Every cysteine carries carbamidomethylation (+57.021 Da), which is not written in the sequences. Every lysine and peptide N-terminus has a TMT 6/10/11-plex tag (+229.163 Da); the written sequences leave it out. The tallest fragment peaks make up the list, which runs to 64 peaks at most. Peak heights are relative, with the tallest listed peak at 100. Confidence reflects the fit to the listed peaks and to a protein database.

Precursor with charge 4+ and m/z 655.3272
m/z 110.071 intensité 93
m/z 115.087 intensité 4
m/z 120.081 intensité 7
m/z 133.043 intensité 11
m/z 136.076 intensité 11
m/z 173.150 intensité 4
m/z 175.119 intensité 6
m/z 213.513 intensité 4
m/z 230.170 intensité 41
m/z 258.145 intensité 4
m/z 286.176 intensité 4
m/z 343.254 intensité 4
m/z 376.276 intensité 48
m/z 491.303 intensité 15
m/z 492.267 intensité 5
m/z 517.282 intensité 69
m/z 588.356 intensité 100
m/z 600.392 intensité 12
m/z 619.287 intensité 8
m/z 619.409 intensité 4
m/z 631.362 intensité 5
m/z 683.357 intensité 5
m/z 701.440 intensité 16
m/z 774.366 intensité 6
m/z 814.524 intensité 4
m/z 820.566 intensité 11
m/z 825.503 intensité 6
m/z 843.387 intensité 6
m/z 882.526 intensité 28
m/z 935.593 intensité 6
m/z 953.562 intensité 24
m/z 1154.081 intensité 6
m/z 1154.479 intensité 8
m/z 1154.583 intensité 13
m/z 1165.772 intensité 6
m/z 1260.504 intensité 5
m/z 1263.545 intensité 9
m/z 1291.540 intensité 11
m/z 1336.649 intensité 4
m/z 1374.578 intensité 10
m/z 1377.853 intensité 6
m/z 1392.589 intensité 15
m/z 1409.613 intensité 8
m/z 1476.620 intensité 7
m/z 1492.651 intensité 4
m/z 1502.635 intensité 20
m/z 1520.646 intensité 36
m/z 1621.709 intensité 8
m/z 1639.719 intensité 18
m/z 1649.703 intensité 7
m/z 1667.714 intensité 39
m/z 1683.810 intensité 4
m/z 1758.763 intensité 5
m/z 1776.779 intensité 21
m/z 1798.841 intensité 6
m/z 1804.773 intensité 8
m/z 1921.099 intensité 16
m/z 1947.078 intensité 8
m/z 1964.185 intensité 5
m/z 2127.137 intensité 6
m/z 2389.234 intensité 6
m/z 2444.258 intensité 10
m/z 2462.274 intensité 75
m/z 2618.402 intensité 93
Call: TADPCCYGHTQFHLLPDK
Conf.: very high
Modifications: only the fixed ones
Observed mass: 2617.280 Da
Ion assignments: 588.36: y3 | 110.07: Imm-H | 517.28: b3 | 376.28: y1 | 230.17: tag ion | 1667.71: b12 | 1520.65: b11 | 1776.78: a13 | 1502.64: b11-H2O | 1639.72: a12 | 701.44: y4 | 491.30: y2 | 1392.59: b10 | 136.08: Imm-Y | 1291.54: b9 | 133.04: Imm-C(cam) | 1374.58: b10-H2O | 1263.55: a9 | 1154.48: b8 | 1804.77: b13 | 120.08: Imm-F | 1649.70: b12-H2O | 774.37: b5 | 814.52: y5 | 1492.65: a11

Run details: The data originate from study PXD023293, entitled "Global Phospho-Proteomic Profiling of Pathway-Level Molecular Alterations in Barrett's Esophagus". The sample material stems from Homo sapiens. The protein sample was treated with trypsin for digestion. Mass spectrometer: Q Exactive HF-X. The peak lists were processed by MaxQuant, which moves fragments of known charge to their 1+ m/z.